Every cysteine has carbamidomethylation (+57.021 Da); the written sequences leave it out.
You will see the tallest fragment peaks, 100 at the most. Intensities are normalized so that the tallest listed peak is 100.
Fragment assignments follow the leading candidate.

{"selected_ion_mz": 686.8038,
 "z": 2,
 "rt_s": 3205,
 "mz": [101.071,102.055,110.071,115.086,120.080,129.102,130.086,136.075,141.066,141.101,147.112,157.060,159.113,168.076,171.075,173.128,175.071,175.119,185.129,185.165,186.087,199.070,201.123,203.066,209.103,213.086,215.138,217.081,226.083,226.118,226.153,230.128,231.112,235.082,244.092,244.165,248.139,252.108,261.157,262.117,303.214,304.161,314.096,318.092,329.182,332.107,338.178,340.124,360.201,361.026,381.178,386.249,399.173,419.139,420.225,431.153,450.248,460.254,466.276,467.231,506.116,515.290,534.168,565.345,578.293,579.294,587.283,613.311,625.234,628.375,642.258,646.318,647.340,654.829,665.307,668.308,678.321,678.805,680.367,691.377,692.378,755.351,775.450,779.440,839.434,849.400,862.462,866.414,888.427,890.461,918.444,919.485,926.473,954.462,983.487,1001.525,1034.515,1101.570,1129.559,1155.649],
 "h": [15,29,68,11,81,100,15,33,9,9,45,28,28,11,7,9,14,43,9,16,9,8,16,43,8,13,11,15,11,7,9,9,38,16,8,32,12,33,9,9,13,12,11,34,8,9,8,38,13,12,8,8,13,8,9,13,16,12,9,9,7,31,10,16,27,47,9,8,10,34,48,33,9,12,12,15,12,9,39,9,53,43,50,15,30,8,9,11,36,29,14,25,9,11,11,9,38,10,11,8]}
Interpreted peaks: imm. E = 102.055, imm. F = 120.080, y1-H2O = 129.102, y1-NH3 = 130.086, y1 = 147.112, a2 = 175.071, b2 = 203.066, y2 = 303.214, internal DDT-H2O = 314.096, b3 = 318.092, internal DDT = 332.107, y5-NH3^2+ = 338.178, y3-CH4SO = 386.249, b4 = 419.139, y6^2+ = 420.225, y3 = 450.248, y4-CH4SO = 515.290, b5 = 534.168, y4 = 579.294, y5-CH4SO = 628.375, y5 = 692.378, y6 = 839.434, y7 = 954.462
Candidate: SDDTDFIEM[Oxidation]RK [99%]
PTMs: oxidation on M9
Bonds covered: 9 of 10
Protein: Uncharacterized protein (MEDL_53270, A0A8S3UF80)
Location: 127-137
Species: Mytilus edulis
Order not shown by the fragments: S1-D2

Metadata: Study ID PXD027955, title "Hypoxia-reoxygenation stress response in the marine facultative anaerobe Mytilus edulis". The sample was taken from Mytilus edulis. Sample details: material: digestive gland mitochondria; extract: phosphoprotein enrichment; treatment: hypoxia-reoxygenation (10 min anoxia, 15 min reoxygenation). enzyme=trypsin. Instrument for these spectra: Q Exactive.